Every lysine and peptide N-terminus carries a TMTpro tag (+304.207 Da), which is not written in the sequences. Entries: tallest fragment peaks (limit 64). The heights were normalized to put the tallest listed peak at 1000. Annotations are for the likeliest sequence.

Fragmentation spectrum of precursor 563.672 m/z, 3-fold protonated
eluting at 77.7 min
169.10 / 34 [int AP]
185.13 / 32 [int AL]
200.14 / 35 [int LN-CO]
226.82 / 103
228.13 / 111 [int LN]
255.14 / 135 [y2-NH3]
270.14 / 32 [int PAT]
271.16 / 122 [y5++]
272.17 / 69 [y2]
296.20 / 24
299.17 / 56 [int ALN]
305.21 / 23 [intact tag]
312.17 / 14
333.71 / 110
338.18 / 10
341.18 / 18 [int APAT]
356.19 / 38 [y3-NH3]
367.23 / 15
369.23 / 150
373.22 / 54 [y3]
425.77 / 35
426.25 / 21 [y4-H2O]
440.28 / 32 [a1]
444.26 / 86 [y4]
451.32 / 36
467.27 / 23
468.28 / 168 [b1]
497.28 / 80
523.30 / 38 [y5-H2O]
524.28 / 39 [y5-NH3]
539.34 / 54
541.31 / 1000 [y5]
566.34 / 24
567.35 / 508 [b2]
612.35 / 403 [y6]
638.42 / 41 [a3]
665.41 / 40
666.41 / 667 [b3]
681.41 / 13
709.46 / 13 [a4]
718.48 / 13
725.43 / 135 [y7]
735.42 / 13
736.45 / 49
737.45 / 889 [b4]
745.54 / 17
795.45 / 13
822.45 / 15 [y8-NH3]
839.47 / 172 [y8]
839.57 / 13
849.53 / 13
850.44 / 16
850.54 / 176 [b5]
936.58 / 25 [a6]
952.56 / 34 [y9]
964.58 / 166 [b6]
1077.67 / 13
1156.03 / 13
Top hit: YVVALNLAPATPR (confidence 99%)
Formula: C72[13C]7H130N18[15N]2O20 | Bonds covered: 11 of 12 | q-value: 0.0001 | Observed mass: 1687.994 Da

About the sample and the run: Proteolysis was carried out with trypsin. Instrument: Orbitrap Fusion Lumos.